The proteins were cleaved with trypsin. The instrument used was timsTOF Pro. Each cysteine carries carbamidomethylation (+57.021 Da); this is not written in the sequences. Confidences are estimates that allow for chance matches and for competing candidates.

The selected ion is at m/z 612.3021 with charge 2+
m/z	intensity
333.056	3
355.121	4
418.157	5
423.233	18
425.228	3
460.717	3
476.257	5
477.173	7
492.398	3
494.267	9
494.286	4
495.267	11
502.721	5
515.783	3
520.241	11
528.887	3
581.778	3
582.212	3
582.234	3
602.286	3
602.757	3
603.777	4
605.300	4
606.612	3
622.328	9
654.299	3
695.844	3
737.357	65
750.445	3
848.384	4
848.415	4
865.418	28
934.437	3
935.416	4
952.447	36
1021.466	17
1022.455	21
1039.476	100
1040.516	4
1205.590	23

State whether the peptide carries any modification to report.
No, none.

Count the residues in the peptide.
Residues: 11.

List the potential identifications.
ALSSQDQATFR (0.99)

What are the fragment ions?
423.233 is y3 +TFR, 494.267 is y4 +A, 622.328 is y5 +Q, 737.357 is y6 +D, 865.418 is y7 +Q, 952.447 is y8 +S, 1039.476 is y9 +S, 520.241 is y9^2+, 476.257 is y4-18, 605.300 is y5-17, 848.384 is y7-17, 934.437 is y8-18, 935.416 is y8-17, 1021.466 is y9-18, 1022.455 is y9-17, 418.157 is internal-SSQD

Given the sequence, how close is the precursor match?
Calculated m/z: 612.3044; error: -3.7 ppm.

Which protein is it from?
Chaperone protein dnaK (CCNA_01543, A0A0H3C6X4), residues 332 to 342.